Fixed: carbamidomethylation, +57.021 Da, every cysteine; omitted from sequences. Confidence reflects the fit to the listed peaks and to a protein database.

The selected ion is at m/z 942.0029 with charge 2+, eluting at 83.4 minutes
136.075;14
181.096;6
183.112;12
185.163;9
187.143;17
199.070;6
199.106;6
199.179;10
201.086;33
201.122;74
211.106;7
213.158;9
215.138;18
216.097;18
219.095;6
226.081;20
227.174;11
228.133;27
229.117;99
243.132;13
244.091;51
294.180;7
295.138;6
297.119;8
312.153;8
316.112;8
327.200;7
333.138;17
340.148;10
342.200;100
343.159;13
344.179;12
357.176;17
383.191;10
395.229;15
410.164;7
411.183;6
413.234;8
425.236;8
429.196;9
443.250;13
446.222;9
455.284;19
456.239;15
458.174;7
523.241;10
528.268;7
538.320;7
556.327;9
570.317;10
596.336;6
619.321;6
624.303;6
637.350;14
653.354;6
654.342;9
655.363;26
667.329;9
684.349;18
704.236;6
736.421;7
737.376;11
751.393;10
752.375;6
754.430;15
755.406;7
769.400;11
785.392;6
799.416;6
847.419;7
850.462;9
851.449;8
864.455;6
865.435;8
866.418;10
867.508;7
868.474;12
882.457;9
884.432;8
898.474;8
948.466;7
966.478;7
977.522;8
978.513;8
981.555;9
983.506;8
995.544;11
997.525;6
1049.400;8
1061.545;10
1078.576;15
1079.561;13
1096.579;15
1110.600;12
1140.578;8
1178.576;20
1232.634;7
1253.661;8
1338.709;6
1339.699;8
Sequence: DIILDNPTLTLEVLNEA (0.99)
Formula: C83H139N19O30 | Calculated mass: 1881.9935 Da | Bonds covered: 12 of 16 | Species: Homo sapiens | Neutral mass: 1881.991 Da | Termini: one end was not made by the enzyme | Order not shown by the fragments: D1-I2, P7-T8, L11-E12, E16-A17
Marked peaks:
| m/z | ion |
|---|---|
| 219.095 | y2 |
| 333.138 | y3 |
| 446.222 | y4 |
| 229.117 | b2 |
| 342.200 | b3 |
| 455.284 | b4 |
| 570.317 | b5 |
| 684.349 | b6 |
| 882.457 | b8 |
| 995.544 | b9 |
| 1096.579 | b10 |
| 1338.709 | b12 |
| 201.086 | y2-H2O |
| 316.112 | y3-NH3 |
| 429.196 | y4-NH3 |
| 528.268 | y5-NH3 |
| 769.400 | y7-H2O |
| 211.106 | b2-H2O |
| 667.329 | b6-NH3 |
| 865.435 | b8-NH3 |
| 977.522 | b9-H2O |
| 978.513 | b9-NH3 |
| 1078.576 | b10-H2O |
| 1079.561 | b10-NH3 |
| 201.122 | a2 |
| 181.096 | int. PT-H2O |
| 185.163 | int. VL-CO |
| 187.143 | int. TL-CO |
| 199.106 | int. PT |
| 199.179 | int. II-CO |
| 213.158 | int. VL |
| 215.138 | int. TL |
| 216.097 | int. NE-CO |
| 226.081 | int. NE-H2O |
| 227.174 | int. II |
| 228.133 | int. LN |
| 243.132 | int. LE |
| 244.091 | int. NE |
| 327.200 | int. VLN |
| 343.159 | int. LDN |
| 344.179 | int. TLE |
| 357.176 | int. LNE |
| 413.234 | int. PTLT |
| 443.250 | int. TLEV |
| 655.363 | int. PTLTLE |

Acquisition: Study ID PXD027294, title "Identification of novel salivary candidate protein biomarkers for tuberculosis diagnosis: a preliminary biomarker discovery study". Organism(s): Homo sapiens. Experimental condition: material: saliva. Digestion: trypsin. Fragmentation by HCD; spectra measured on Q Exactive.